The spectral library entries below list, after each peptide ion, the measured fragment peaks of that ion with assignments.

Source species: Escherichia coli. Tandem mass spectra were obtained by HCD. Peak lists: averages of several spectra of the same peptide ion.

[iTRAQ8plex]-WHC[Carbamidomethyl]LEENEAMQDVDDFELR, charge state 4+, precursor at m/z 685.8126
101.07	54	Imm-Q
102.06	55	Imm-E
104.05	100	Imm-M
110.07	41	Imm-H
127.09	14	?
130.07	14	?
136.08	22	?
139.09	21	?
141.10	18	?
143.10	21	?
145.10	29	?
147.11	25	?
149.12	17	?
158.09	14	y1-NH3+
159.09	19	Imm-W
163.11	14	?
166.10	25	?
175.12	72	y1+
183.15	14	?
187.11	20	?
201.18	55	?
203.18	15	?
205.19	17	?
219.20	53	?
221.20	14	?
223.20	19	?
226.08	23	internal EN-H2O
227.07	14	?
244.09	40	internal EN
259.10	19	internal EE
288.21	49	y2+
305.21	36	intact tag
308.19	14	?
323.22	17	?
325.19	15	?
380.70	22	?
394.70	43	b3++
404.28	20	?
417.25	14	y3+
418.30	14	?
433.27	31	?
451.24	26	b4++
451.32	54	?
491.29	31	b1+
515.76	52	b5++
517.37	17	?
564.32	52	y4+
580.28	47	b6++
615.38	15	?
628.36	25	b2+
633.39	20	?
637.30	71	b7++
679.34	44	y5+
701.82	71	b8++
719.94	14	?
737.34	28	b9++
746.47	15	?
794.37	66	y6+
893.44	36	y7+
905.58	19	?
1009.47	22	?
1030.51	16	b5+
1119.50	19	y9-NH3+
1136.52	17	y9+
Match probability: 0.99

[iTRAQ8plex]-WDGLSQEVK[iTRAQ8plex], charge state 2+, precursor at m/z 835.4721
101.07	4	Imm-Q
102.06	5	Imm-E
110.07	5	?
130.07	5	?
139.09	19	?
141.09	15	?
141.10	18	?
143.10	27	?
143.11	13	?
145.10	29	?
145.11	18	?
147.11	27	?
149.12	21	?
157.10	10	?
159.10	5	?
160.09	4	?
161.11	8	?
163.10	9	?
163.11	16	?
165.12	12	?
166.10	18	?
175.12	12	?
188.11	8	?
201.18	100	?
203.18	27	?
205.19	33	?
215.12	4	?
216.10	4	?
219.19	66	?
221.19	18	?
223.20	23	?
229.12	12	?
233.13	4	?
251.14	8	?
259.09	11	?
261.10	12	?
305.21	29	intact tag
323.22	8	?
451.32	64	y1+
463.29	15	a1+
491.29	32	b1+
550.38	23	y2+
605.32	5	?
606.32	63	b2+
663.34	17	b3+
679.43	11	y3+
748.43	14	a4+
760.42	7	?
776.42	21	b4+
807.46	4	?
846.44	4	?
863.45	12	b5+
894.52	13	y5+
991.51	8	b6+
1064.62	21	y7+
1092.57	3	a7+
1120.55	19	b7+
1179.65	13	y8+
1219.63	14	b8+
1347.71	6	?
1365.73	57	?
1367.72	9	?
1451.73	11	?
1527.82	7	?
Match probability: 0.99

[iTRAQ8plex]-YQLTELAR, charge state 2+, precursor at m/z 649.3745
101.07	6	Imm-Q
102.06	10	Imm-E
110.07	23	?
110.39	6	?
136.08	14	Imm-Y
139.09	9	?
141.09	6	?
141.10	8	?
143.10	12	?
145.10	15	?
145.11	9	?
147.04	24	?
147.11	13	?
149.12	9	?
157.10	5	?
158.09	18	y1-NH3+
161.11	5	?
163.11	11	?
165.12	5	?
175.12	74	y1+
197.13	7	?
201.18	43	?
203.18	10	?
205.19	13	?
215.14	5	?
219.19	21	?
221.20	5	?
223.20	6	?
229.13	16	y2-NH3+
231.10	8	?
246.16	11	y2+
267.12	6	?
292.13	13	?
304.23	6	?
305.21	12	intact tag
326.17	7	internal LTE-H2O
342.21	8	y3-NH3+
344.18	8	internal LTE
359.24	25	y3+
378.15	6	?
396.73	5	?
440.28	13	a1+
442.25	5	?
468.27	29	b1+
488.29	6	y4+
589.33	17	y5+
596.33	22	b2+
702.42	18	y6+
709.42	10	b3+
792.46	5	b4-H2O+
810.47	4	b4+
812.47	5	y7-H2O+
813.45	17	y7-NH3+
830.48	29	y7+
939.51	14	b5+
976.52	5	?
993.54	100	?
1079.56	13	?
1137.64	5	?
1149.63	9	?
1151.64	9	?
1153.64	12	?
1155.65	21	?
1157.65	13	?
Match probability: 0.99

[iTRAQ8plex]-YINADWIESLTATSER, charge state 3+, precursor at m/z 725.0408
101.07	17	?
102.06	23	Imm-E
104.05	14	?
110.07	52	?
127.09	8	?
130.05	17	?
130.07	37	?
132.08	12	?
136.08	23	Imm-Y
139.09	11	?
141.09	9	?
141.10	25	?
143.10	14	?
145.10	21	?
145.11	11	?
147.11	14	?
149.12	12	?
155.08	8	?
159.09	100	Imm-W
163.10	9	?
163.11	8	?
166.10	18	?
169.10	24	?
169.13	14	?
173.13	9	?
175.12	33	y1+
183.15	16	?
187.09	9	?
197.13	18	?
199.07	9	?
199.11	8	?
201.13	20	?
201.18	37	?
203.19	13	?
205.19	13	?
213.09	9	?
215.14	8	?
219.20	33	?
221.20	10	?
223.20	13	?
229.12	15	?
244.09	18	?
259.09	17	?
305.21	22	intact tag
323.22	12	?
325.19	7	?
418.30	11	?
420.24	9	?
434.26	17	?
440.28	10	a1+
451.32	44	?
468.28	26	b1+
492.25	10	y4+
550.39	7	?
563.28	16	y5+
581.36	14	b2+
664.33	26	y6+
695.41	11	b3+
717.45	21	?
777.42	9	y7+
864.45	21	y8+
881.47	55	b5+
993.49	26	y9+
1067.55	17	b6+
Match probability: 0.99

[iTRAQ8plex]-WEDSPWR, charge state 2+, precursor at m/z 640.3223
102.06	7	Imm-E
110.07	19	?
130.07	16	?
136.08	18	?
139.09	12	?
141.09	8	?
141.10	14	?
143.10	16	?
145.10	21	?
145.11	9	?
147.11	18	?
149.12	11	?
157.10	16	?
158.08	8	?
158.09	14	y1-NH3+
159.09	14	Imm-W
159.10	8	?
160.09	8	?
161.11	11	?
162.10	8	?
163.10	20	?
163.11	13	?
165.12	13	?
166.10	42	?
169.13	6	?
170.06	7	?
175.12	69	y1+
201.18	54	?
203.18	15	?
205.19	18	?
219.19	32	?
221.20	9	?
223.20	11	?
249.10	8	?
256.15	9	?
259.09	8	?
284.14	13	?
305.21	18	intact tag
318.15	9	?
323.22	7	?
344.17	7	y2-NH3+
376.25	6	?
404.28	11	?
441.23	26	y3-NH3+
451.32	21	?
458.25	14	y3+
463.30	9	a1+
491.29	14	b1+
503.35	6	?
528.26	10	y4-NH3+
531.23	8	?
545.29	100	y4+
590.38	8	?
660.31	18	y5+
735.36	28	b3+
789.36	16	y6+
822.39	13	b4+
843.46	6	?
975.44	70	?
1061.45	8	?
1119.53	6	?
1135.54	8	?
1137.54	13	?
1139.54	8	?
Match probability: 0.99

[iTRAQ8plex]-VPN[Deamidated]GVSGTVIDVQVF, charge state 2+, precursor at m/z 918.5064
101.07	8	Imm-Q
139.09	4	?
141.09	3	?
141.10	3	?
143.10	5	?
145.10	6	?
147.11	5	?
149.12	3	?
162.10	4	?
166.09	14	y1+
166.10	4	?
182.13	5	?
183.11	7	?
185.17	2	?
187.11	13	?
200.14	10	?
201.12	2	?
201.18	5	?
210.12	3	?
215.10	8	?
219.19	3	?
228.10	5	?
228.14	16	?
229.12	5	?
255.09	4	?
259.09	6	?
265.16	4	y2+
304.23	3	?
305.21	11	intact tag
327.17	3	?
328.19	7	internal VID
341.18	3	?
343.16	7	internal DVQ
369.18	6	internal PN[Deamidated]GV
375.20	6	y3-H2O+
376.29	9	a1+
403.28	3	?
404.28	100	b1+
451.32	3	?
456.20	3	internal PN[Deamidated]GVS
500.28	6	?
509.28	3	?
535.81	2	?
549.81	8	?
586.29	2	?
596.27	13	?
614.28	6	?
616.36	7	b3+
673.38	4	b4+
685.35	3	?
695.34	5	?
713.35	8	?
772.45	11	b5+
826.44	6	?
916.51	3	b7+
923.45	3	?
941.46	23	?
999.54	12	b8-H2O+
1018.57	4	?
1040.53	3	?
1116.62	9	b9+
1168.58	3	?
1229.70	3	b10+
1344.73	7	b11+
Match probability: 0.99